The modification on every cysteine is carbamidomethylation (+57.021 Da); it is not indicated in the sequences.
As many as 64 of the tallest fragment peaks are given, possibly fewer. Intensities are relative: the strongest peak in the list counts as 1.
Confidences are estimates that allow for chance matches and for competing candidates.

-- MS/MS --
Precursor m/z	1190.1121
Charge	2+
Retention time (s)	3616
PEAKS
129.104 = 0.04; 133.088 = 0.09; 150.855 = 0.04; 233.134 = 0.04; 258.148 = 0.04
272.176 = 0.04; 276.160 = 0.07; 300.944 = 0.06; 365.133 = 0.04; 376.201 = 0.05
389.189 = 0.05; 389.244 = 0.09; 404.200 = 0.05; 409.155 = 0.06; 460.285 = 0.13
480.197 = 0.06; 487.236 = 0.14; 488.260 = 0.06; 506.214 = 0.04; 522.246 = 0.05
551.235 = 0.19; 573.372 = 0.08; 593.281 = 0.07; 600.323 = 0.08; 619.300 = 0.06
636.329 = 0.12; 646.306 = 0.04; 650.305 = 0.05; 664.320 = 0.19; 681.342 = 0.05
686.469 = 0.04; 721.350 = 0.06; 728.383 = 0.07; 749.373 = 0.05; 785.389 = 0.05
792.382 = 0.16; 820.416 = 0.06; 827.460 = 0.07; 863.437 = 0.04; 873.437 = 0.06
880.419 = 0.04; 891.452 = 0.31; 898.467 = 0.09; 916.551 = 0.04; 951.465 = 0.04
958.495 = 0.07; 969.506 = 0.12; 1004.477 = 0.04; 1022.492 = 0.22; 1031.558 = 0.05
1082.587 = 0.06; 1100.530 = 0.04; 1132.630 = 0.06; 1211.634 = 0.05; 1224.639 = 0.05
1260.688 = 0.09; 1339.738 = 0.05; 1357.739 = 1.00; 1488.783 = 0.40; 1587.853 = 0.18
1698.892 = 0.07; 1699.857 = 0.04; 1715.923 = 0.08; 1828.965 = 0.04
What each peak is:
y2 +EK 276.16
y3 +I 389.24
y4 +A 460.29
y5 +L 573.37
y8 +ETL 916.55
y10 +TD 1132.63
y12 +GA 1260.69
y13 +P 1357.74
y14 +M 1488.78
y15 +V 1587.85
y16 +Q 1715.92
b5 404.20
b6 +M(+15.99) 551.24
b7 +I 664.32
b8 +Q 792.38
b9 +V 891.45
b10 +M 1022.49
y1-H2O 129.10
y2-H2O 258.15
y13-H2O 1339.74
y16-NH3 1698.89
b6-CH4SO 487.24
b7-CH4SO 600.32
b7-H2O 646.31
b8-CH4SO 728.38
b9-H2O 873.44
b10-CH4SO 958.50
b10-H2O 1004.48
a5 376.20
a7 636.33
internal-M(+15.99)IQ 389.19
internal-M(+15.99)IQV 488.26
Proposed peptide: AAGGFM(+15.99)IQVMPGATDETLLAIEK, 90%
Molecular formula: C104H171N25O34S2 | Precursor error: +9.9 ppm | Explained intensity: 71% | Bonds covered: 13 of 22 | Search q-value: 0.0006 | Protein: 33 kDa chaperonin (hslO, A0A5F0MN35) | Location: 172-194 | Species: Carnobacterium divergens | Measured neutral mass: 2378.210 Da

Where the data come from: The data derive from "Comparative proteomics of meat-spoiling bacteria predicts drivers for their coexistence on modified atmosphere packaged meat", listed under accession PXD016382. Recorded for this sample: material: bacterial cells; medium: meat simulation medium; time: exponential growth phase. Proteolysis: trypsin. MS/MS on Q Exactive HF-X, fragmentation by HCD.